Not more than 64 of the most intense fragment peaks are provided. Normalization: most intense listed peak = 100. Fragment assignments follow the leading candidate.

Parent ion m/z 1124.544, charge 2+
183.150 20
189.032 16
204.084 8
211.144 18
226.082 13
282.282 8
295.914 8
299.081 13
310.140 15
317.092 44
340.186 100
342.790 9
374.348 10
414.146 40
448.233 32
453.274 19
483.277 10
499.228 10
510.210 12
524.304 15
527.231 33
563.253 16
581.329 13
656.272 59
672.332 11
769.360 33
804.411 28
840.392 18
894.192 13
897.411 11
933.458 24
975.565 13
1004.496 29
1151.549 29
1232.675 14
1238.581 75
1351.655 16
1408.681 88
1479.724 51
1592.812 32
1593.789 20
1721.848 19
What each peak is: 340.186 (PLE internal); 1408.681 (y(12)); 1238.581 (y(10)); 656.272 (b(5)); 1479.724 (y(13)); 317.092 (b(2)); 414.146 (b(3)); 769.360 (b(6)); 527.231 (b(4)); 448.233 (y(3)); 1592.812 (y(14)); 1151.549 (y(9)); 1004.496 (y(8)); 804.411 (y(6)); 933.458 (y(7)); 183.150 (PL-CO internal); 453.274 (PLEL internal); 1721.848 (y(15)); 211.144 (PL internal); 840.392 (b(7)); 563.253 (y(4)); 189.032 (b(1)); 1351.655 (y(11)); 524.304 (PLELA internal); 299.081 (b(2)-H2O); 581.329 (PLELAG internal); 510.210 (b(4)-NH3); 897.411 (b(8))
Best candidate: [+27.9949]-C[+57.0215]QPLELAGLSFAELQDLC[+57.0215]R [high]
Mods: formylation on the N-terminus, carbamidomethylation on C1 and carbamidomethylation on C18
Theoretical neutral mass: 2247.0664 Da
Explained intensity: 85%
Observed mass: 2247.073 Da
Order not shown by the fragments: L14-Q15, L17-R19

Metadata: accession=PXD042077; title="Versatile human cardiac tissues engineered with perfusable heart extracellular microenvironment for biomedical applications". Derived from Sus scrofa domesticus. Recorded for this sample: material: decellularized heart extracellular matrix hydrogel. The digestion used trypsin. Recorded with HCD fragmentation (instrument: Q Exactive HF).